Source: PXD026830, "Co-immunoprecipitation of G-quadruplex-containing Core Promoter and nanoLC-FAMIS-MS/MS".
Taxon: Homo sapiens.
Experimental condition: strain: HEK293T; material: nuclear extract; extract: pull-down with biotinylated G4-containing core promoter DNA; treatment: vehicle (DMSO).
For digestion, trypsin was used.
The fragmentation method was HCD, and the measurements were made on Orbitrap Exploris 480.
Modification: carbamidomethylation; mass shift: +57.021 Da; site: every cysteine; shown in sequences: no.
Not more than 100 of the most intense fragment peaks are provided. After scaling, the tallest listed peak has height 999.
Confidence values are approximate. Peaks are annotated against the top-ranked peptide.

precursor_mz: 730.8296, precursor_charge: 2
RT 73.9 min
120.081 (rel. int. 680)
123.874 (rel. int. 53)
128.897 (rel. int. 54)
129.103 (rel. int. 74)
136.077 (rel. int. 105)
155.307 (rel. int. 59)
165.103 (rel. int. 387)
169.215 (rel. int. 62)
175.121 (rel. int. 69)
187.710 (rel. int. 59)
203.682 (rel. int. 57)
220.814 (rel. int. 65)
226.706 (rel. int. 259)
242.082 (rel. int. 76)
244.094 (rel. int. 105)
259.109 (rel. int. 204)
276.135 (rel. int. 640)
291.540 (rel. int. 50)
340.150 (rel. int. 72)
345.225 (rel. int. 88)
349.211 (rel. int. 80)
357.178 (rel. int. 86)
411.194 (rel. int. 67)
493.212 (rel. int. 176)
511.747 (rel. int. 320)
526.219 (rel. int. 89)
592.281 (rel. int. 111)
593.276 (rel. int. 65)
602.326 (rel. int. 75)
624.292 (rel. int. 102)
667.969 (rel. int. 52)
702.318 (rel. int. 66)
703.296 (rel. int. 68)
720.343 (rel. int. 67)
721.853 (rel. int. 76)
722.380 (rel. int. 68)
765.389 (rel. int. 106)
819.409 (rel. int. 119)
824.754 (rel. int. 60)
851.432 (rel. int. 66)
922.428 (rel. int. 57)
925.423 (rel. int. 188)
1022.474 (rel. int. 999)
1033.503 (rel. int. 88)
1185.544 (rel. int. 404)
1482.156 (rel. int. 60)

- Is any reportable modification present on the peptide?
  Nope.

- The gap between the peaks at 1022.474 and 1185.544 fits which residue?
  The difference is 163.070, which corresponds to tyrosine (Y), residue mass 163.063.

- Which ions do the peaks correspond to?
  y1+ +R 175.121
y3+ +GL 345.225
y5+ +QE 602.326
y6+ +Y 765.389
y7+ +C 925.423
y8+ +P 1022.474
y8++ 511.747
y9+ +Y 1185.544
y9++ 593.276
b2+ +FQ 276.135
b2-NH3+ 259.109
imm. F 120.081
imm. Y 136.077

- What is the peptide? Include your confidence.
  FQYPCYQEGLR (confidence 90%)

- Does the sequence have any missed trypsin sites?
  The peptide contains none.

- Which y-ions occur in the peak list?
  y1, y3, y5, y6, y7, y8 and y9.